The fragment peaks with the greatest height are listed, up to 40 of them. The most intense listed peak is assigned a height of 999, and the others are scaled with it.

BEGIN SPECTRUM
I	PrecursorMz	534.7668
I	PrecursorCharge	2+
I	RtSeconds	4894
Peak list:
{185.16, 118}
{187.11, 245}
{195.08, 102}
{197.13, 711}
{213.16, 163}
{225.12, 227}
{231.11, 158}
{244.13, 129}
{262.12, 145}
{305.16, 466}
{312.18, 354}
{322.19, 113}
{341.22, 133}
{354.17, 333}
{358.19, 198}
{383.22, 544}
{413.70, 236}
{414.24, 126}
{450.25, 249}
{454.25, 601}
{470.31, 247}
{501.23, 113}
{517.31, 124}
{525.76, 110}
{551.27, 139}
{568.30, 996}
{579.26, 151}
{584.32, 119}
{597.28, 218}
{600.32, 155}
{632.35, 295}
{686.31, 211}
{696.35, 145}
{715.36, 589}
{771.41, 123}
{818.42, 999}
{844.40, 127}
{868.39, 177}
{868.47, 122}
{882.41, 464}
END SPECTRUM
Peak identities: 312.18 -> y(2) +HR | 383.22 -> y(3) +A | 454.25 -> y(4) +A | 568.30 -> y(5) +N | 715.36 -> y(6) +F | 358.19 -> y(6)(2+) | 844.40 -> y(7) +E | 225.12 -> b(2) +[-17.0265]-QI | 354.17 -> b(3) +E | 501.23 -> b(4) +F | 686.31 -> b(6) +NA | 551.27 -> y(5)-NH3 | 413.70 -> y(7)-H2O(2+) | 197.13 -> a(2) | 525.76 -> precursor-H2O(2+) | 262.12 -> int(FN)
Possible identities:
#1 [-17.0265]-QIEFNAAHR [99%]
Modifications: cyclisation to pyroglutamate on the N-terminus | Molecular formula: C47H69N15O14 | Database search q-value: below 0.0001 | Organism: Chlorobaculum tepidum | Observed mass: 1067.519 Da | Residues whose order the peaks leave open: Q1-I2, H8-R9
Probably mixed in: SVGEVM[+15.9949]AFGR (2+), giving 187.11 -> b(2) | 244.13 -> b(3) | 450.25 -> y(4) | 597.28 -> y(5) | 696.35 -> y(6) | 882.41 -> y(8)

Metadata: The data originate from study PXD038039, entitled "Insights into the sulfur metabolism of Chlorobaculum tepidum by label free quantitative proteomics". The biological material was derived from Chlorobaculum tepidum TLS. Conditions of this sample: material: whole cell lysate; time: 40 hours post incubation. Peptides were generated by digestion with trypsin. Ion dissociation was performed by HCD.